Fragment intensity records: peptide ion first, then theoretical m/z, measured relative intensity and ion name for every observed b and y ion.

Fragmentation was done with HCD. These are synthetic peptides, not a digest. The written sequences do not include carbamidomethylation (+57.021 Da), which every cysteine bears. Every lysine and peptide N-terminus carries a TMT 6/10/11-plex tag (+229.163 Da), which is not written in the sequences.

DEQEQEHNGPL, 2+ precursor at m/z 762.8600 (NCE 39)
229.155 66 y2
286.176 13 y3
345.197 40 b1
400.219 2 y4
474.240 47 b2
537.278 10 y5
563.254 47 b7++
602.298 59 b3
620.276 34 b8++
648.786 22 b9++
697.313 2 b10++
731.341 80 b4
859.399 73 b5
988.442 100 b6
1125.501 4 b7
1239.544 2 b8
1296.565 1 b9

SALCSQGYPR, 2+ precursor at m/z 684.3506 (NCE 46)
175.119 52 y1
272.172 54 y2
317.202 63 b1
388.239 100 b2
435.235 5 y3
492.257 18 y4
501.323 88 b3
620.315 8 y5
661.354 51 b4
707.347 14 y6
748.386 25 b5
867.378 8 y7
876.445 18 b6
933.466 22 b7
980.462 6 y8
1051.499 8 y9
1193.582 7 b9

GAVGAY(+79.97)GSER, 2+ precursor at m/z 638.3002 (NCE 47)
175.119 100 y1
287.192 44 b1
304.162 13 y2
358.229 73 b2
391.194 7 y3
448.215 12 y4
457.297 36 b3
514.319 65 b4
585.356 61 b5
762.282 3 y6
819.303 15 y7
828.385 7 b6
885.407 5 b7
918.372 4 y8
989.409 3 y9

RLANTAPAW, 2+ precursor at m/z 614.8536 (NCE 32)
205.097 18 y1
276.134 18 y2
342.721 3 b4++
373.187 52 y3
386.271 3 b1
393.245 19 b5++
428.764 55 b6++
444.224 5 y4
477.290 48 b7++
512.809 55 b8++
545.272 2 y5
570.393 2 b3
684.435 6 b4
785.483 18 b5
843.436 2 y8
856.520 100 b6
1024.610 26 b8

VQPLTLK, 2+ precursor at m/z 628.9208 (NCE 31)
329.239 67 b1
376.276 33 y1
457.297 100 b2
590.407 17 y3
800.544 83 y5
928.603 33 y6

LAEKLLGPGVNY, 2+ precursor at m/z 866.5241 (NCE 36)
182.081 4 y1
296.124 14 y2
343.254 37 b1
395.193 2 y3
414.291 20 b2
543.334 28 b3
549.267 20 y5
563.884 87 b6++
592.394 88 b7++
606.288 12 y6
640.921 10 b8++
669.431 100 b9++
718.966 32 b10++
775.987 35 b11++
900.592 28 b4
1013.676 29 b5
1126.760 24 b6
1183.781 20 b7
1189.714 4 y9
1280.834 2 b8
1318.757 2 y10
1337.856 4 b9
1389.794 4 y11

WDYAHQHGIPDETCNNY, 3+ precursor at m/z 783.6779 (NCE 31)
182.081 4 y1
296.124 7 y2
410.167 2 y3
416.250 2 b1
451.722 3 b5++
515.751 10 b6++
531.276 13 b2
584.280 17 b7++
612.791 76 b8++
669.333 100 b9++
694.340 6 b3
717.859 3 b10++
765.377 9 b4
775.373 37 b11++
839.894 29 b12++
890.418 12 b13++
902.436 8 b5
970.433 6 b14++
1012.368 3 y8
1027.455 9 b15++
1030.494 12 b6
1084.476 2 b16++
1167.553 4 b7
1224.575 2 b8
1337.659 6 b9

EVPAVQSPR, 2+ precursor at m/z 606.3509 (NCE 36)
175.119 14 y1
272.172 19 y2
359.213 100 b1
377.714 2 y7++
458.281 65 b2
487.262 5 y4
555.334 5 b3
586.331 5 y5
626.371 55 b4
657.368 5 y6
725.440 33 b5
754.421 68 y7
853.489 42 y8
940.530 9 b7

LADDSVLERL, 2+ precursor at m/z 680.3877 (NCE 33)
132.102 2 y1
288.203 37 y2
343.254 40 b1
414.291 16 b2
416.232 1 y7++
417.246 5 y3
529.318 65 b3
530.330 15 y4
614.840 63 b9++
629.398 4 y5
644.345 100 b4
716.430 89 y6
731.377 18 b5
830.446 39 b6
831.457 49 y7
943.530 18 b7
946.484 9 y8
1017.521 26 y9
1072.572 18 b8

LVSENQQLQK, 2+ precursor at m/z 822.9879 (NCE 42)
343.254 100 b1
376.276 48 y1
442.323 48 b2
504.334 29 y2
529.355 20 b3
617.418 18 y3
658.397 17 b4
745.477 8 y4
772.440 14 b5
873.536 4 y5
900.499 12 b6
987.578 4 y6
1028.557 10 b7
1116.621 1 y7
1141.641 3 b8
1203.653 5 y8
1269.700 2 b9
1302.721 2 y9

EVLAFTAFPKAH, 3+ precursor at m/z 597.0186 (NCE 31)
156.077 31 y1
227.114 9 y2
341.216 85 y4++
359.213 3 b1
414.750 29 y5++
450.269 16 y6++
458.281 11 b2
500.793 7 y7++
571.365 16 b3
584.372 9 y3
642.402 46 b4
666.387 2 y10++
681.424 100 y4
781.971 14 b10++
789.471 29 b5
817.490 29 b11++
828.493 16 y5
890.518 14 b6
899.530 8 y6
961.556 27 b7
1000.578 4 y7
1108.624 10 b8

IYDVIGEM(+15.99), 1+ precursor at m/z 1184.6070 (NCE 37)
166.053 2 y1
343.254 17 b1
506.318 7 b2
621.345 100 b3
720.413 26 b4
833.497 9 b5
890.518 6 b6
1019.561 2 b7